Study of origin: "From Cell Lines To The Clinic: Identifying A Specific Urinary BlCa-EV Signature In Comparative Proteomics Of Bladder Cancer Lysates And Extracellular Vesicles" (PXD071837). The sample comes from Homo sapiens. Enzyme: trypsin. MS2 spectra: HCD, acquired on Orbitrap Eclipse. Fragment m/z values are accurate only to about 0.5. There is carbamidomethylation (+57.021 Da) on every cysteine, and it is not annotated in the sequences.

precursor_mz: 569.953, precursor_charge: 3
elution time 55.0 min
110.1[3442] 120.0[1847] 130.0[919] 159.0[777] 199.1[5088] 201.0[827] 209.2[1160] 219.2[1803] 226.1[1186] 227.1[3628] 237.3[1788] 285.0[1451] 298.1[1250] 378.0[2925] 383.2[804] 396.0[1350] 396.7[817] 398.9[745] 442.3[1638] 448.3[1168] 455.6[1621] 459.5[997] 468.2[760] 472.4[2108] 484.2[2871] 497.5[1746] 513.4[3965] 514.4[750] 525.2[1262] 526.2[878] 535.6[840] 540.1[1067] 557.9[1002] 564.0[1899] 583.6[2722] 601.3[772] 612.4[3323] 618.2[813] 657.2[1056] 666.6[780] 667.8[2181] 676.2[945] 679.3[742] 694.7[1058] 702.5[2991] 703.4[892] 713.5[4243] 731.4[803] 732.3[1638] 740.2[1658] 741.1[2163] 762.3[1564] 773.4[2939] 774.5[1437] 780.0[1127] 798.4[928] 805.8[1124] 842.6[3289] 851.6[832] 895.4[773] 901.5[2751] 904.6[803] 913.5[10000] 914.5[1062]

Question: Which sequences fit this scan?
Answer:
1. EEHFPSAHATEILAR [99%]

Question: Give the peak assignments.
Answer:
110.1  imm(H)
120.0  imm(F)
396.0  b3
468.2  b8^2+
472.4  y4
484.2  y13^3+
525.2  b4-H2O
583.6  y11^2+
601.3  y5
657.2  y12^2+
666.6  b12-H2O^2+
702.5  y6
703.4  y6 M+1
732.3  b13^2+
773.4  y7
774.5  y7 M+1
798.4  b7

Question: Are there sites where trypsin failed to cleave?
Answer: Missed cleavages: none.

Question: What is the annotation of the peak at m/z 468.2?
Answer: m/z 468.2 is identified as b8^2+, representing the first 8 residues (EEHFPSAH), charge 2+.